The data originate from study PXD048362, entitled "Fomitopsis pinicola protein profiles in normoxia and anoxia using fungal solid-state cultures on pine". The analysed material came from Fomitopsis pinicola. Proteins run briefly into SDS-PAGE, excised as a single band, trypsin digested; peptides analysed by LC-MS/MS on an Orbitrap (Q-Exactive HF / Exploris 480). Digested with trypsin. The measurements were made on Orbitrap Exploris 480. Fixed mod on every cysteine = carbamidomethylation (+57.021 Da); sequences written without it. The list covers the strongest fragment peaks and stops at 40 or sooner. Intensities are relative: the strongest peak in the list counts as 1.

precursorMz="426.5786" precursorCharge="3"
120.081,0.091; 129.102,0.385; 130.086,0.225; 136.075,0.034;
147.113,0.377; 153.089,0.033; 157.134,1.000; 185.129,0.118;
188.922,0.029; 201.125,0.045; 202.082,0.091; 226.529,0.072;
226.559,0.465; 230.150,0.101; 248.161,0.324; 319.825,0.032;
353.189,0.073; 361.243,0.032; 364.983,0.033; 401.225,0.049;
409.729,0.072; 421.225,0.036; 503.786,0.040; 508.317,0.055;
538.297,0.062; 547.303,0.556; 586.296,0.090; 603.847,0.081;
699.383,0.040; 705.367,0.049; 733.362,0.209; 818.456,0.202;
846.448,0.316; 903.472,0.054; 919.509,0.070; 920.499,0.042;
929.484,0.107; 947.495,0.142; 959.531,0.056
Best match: ALSNLRDFLTK
Estimated confidence: 99%
PTMs: none
Elemental formula: C57H96N16O17
Precursor mass error: +0.0 ppm
Order not fixed by the main ion series: N4-D7
Labelled peaks:
- 120.081: F immonium
- 129.102: y1-H2O
- 130.086: y1-NH3
- 147.113: y1
- 157.134: a2
- 185.129: b2
- 201.125: int LS
- 202.082: int SN
- 230.150: y2-H2O
- 248.161: y2
- 361.243: y3
- 503.786: y8++
- 508.317: y4
- 538.297: y9-H2O++
- 547.303: y9++
- 603.847: y10++